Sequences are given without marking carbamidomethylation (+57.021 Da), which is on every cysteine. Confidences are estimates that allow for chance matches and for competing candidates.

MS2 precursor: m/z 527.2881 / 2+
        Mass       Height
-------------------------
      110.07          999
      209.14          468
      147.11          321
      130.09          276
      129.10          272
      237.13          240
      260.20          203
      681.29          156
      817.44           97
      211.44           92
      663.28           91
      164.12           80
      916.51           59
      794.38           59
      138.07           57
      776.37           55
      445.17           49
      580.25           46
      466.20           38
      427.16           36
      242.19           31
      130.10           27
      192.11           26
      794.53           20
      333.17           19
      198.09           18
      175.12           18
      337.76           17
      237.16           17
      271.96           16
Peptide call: HVNDNTILK
Posterior probability: 0.99
Mods: none
Matched intensity: 89%
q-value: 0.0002
From protein: Porin (H16_A3284, Q0K6L3)
Position in protein: 263-271
Precursor neutral mass: 1052.562 Da
Ion assignments: 147.11 y1, 260.20 y2, 817.44 y7, 916.51 y8, 237.13 b2, 466.20 b4, 580.25 b5, 681.29 b6, 794.38 b7, 129.10 y1-H2O, 130.09 y1-NH3, 242.19 y2-H2O, 333.17 b3-H2O, 663.28 b6-H2O, 776.37 b7-H2O, 209.14 a2, 445.17 internal-NDNT, 110.07 imm(H)

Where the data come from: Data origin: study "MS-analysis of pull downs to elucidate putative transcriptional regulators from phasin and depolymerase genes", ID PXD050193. The sample under study is from Cupriavidus necator H16. Recorded for this sample: strain: Re2058/pCB113 (derived from H16); material: promoter pull-down eluate from crude protein extract; medium: mineral salts medium with canola oil and urea; treatment: promoter DNA pull-down. Peptides were produced with trypsin as the protease. Data acquired on Q Exactive HF. Fragments with a clear isotope pattern were recalculated as singly charged ions.